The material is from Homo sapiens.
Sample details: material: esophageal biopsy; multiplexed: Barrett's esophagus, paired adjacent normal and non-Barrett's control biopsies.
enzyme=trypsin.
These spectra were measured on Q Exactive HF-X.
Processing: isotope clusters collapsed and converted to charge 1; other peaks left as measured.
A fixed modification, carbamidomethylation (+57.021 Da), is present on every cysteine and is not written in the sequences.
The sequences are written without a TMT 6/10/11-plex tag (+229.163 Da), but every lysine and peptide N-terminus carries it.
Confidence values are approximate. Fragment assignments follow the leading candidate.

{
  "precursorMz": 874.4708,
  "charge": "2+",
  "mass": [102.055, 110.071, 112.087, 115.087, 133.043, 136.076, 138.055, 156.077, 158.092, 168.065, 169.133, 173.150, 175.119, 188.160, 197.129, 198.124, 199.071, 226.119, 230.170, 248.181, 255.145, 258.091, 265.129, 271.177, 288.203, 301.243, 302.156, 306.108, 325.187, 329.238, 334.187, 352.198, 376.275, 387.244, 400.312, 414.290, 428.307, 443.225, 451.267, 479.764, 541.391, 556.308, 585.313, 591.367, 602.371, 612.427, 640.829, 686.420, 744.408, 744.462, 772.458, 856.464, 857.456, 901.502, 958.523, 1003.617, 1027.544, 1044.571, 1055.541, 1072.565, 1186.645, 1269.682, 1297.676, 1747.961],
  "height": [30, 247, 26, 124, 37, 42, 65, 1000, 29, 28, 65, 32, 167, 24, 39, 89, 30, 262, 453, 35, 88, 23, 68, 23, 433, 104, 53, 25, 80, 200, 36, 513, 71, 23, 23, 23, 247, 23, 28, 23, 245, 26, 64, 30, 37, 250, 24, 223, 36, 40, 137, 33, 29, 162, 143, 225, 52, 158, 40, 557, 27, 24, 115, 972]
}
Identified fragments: 156.08 (y1+ +H), 255.15 (y2+ +V), 352.20 (y3+ +P), 451.27 (y4+ +V), 329.24 (b1+ +V), 428.31 (b2+ +V), 541.39 (b3+ +I), 612.43 (b4+ +A), 772.46 (b5+ +C), 901.50 (b6+ +E), 958.52 (b7+ +G), 1072.57 (b8+ +N), 1297.68 (b10+ +PQ), 334.19 (y3-H2O+), 1055.54 (b8-NH3+), 301.24 (a1+), 400.31 (a2+), 744.46 (a5+), 1044.57 (a8+), 1269.68 (a10+), 169.13 (int(VP-CO)), 197.13 (int(VP)), 198.12 (int(PQ-CO)), 226.12 (int(PQ)), 325.19 (int(PQV)), 102.06 (imm E), 110.07 (imm H), 133.04 (imm C(cam)), 230.17 (intact tag)
Candidate peptides:
  VVIACEGNPQVPVH: 99%
Matched intensity: 63%
Protein match: Ribonuclease 4 (RNASE4, P34096)
Protein positions: 131-144
Neutral mass: 1746.927 Da
Peptide ends: one end was not made by the enzyme
Residues whose order the peaks leave open: P9-Q10